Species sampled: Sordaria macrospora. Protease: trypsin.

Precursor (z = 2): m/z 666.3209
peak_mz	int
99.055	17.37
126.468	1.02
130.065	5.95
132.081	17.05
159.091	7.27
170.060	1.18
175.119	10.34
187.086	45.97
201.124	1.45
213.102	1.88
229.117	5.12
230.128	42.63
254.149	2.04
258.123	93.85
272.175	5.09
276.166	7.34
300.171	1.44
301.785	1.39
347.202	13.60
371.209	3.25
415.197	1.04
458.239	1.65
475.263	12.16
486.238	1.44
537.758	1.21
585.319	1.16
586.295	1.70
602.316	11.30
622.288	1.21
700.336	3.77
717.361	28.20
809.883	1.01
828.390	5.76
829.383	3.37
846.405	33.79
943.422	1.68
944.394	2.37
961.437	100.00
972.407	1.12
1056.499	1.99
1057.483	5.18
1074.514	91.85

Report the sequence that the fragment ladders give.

The precursor at m/z 666.3209, charge 2+, has a neutral mass of 1330.627 Da.

From the C-terminus, the y series, with water plus one proton (19.018) as its origin:
y1 175.119: +156.101 = R
y2 276.166: +101.047 = T
y3 347.202: +71.036 = A
y4 475.263: +128.061 = Q
y6 717.361: +242.098 = a gap that fits N + Q (order open)
y7 846.405: +129.044 = E
y8 961.437: +115.032 = D
y9 1074.514: +113.077 = L/I
Last y ion to whole peptide (MH+): 257.12 = a gap that fits A + W, or E + K, or E + Q (order open)

Reading the b ions from the N-terminus, with a proton (1.007) as the start:
b2 258.123: +257.116 = a gap that fits A + W, or E + Q (order open)
b3 371.209: +113.086 = L/I
b4 486.238: +115.029 = D

Combined: [257.116 Da]LDE[242.098 Da]QATR. These steps give only the mass of each gap. Each L may be isoleucine.

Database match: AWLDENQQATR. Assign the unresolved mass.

257.116 Da is AW, whose residues add up to 257.116.
242.098 Da is NQ, whose residues add up to 242.102.
Total: 1330.627 Da calculated, 1330.627 Da from the precursor.

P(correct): 99%
Identified fragments: 159.091 imm. W; 175.119 y1; 201.124 internal LD-CO; 229.117 internal LD; 230.128 a2; 258.123 b2; 272.175 internal WL-CO; 276.166 y2; 300.171 internal WL; 347.202 y3; 371.209 b3; 415.197 y7-NH3²⁺; 458.239 y4-NH3; 475.263 y4; 486.238 b4; 537.758 y9²⁺; 586.295 y5-NH3; 622.288 y10-NH3²⁺; 700.336 y6-NH3; 717.361 y6; 828.390 y7-H2O; 829.383 y7-NH3; 846.405 y7; 943.422 y8-H2O; 944.394 y8-NH3; 961.437 y8; 1056.499 y9-H2O; 1057.483 y9-NH3; 1074.514 y9